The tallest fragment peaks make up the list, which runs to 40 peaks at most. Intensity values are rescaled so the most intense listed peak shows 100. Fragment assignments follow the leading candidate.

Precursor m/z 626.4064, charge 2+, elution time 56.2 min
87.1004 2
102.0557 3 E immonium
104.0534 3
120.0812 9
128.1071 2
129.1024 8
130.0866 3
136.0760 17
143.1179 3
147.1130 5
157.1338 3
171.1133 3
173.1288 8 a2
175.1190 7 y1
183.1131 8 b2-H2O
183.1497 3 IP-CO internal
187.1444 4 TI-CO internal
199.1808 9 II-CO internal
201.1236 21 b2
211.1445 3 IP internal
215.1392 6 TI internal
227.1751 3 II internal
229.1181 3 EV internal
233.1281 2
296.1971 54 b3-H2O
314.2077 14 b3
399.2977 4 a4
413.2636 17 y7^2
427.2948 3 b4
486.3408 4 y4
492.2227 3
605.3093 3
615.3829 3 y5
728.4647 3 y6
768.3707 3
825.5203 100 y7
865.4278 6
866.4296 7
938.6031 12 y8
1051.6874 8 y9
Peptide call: VTIIPLEVVLR - 0.99
Mods: none
Chemical formula: C59H106N14O15
Monoisotopic mass: 1250.7962 Da
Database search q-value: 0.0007
Neutral mass: 1250.798 Da
Order taken from the database: V1-T2, V8-L10

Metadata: Digestion was done with trypsin.